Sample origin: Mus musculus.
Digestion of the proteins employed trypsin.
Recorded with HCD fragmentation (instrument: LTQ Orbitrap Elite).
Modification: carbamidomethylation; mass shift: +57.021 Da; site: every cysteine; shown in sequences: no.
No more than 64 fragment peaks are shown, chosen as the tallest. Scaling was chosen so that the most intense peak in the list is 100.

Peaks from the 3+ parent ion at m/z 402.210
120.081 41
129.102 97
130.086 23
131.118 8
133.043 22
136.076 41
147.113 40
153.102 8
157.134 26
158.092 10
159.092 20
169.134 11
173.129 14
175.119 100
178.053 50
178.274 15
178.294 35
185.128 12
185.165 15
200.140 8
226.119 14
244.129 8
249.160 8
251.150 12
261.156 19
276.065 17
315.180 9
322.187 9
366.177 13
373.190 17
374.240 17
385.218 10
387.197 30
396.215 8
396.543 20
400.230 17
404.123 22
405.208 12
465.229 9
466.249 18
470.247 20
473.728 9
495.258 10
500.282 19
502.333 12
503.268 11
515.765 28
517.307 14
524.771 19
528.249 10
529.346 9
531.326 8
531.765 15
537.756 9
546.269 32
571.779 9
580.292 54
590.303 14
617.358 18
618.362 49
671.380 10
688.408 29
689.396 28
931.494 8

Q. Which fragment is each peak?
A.
mz,ion
147.113,y1
261.156,y2
374.240,y3
502.333,y4
688.408,y5
931.494,y7
466.249,y7 2+
546.269,y8 2+
129.102,y1-H2O
130.086,y1-NH3
244.129,y2-NH3
671.380,y5-NH3
400.230,y6-NH3 2+
537.756,y8-NH3 2+
133.043,imm. C(cam)
159.092,imm. W

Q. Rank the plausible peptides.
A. ICDQWKLNK - 0.99

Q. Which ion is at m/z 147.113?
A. You are looking at y1 at m/z 147.113, which corresponds to the last residue (K), charge 1+.

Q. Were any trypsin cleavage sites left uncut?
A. After K6; 1 in total.

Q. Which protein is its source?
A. Spermatogenesis-associated protein 20 (Spata20, Q80YT5), residues 205 to 213.

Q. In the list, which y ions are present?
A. y1, y2, y3, y4, y5, y7 and y8.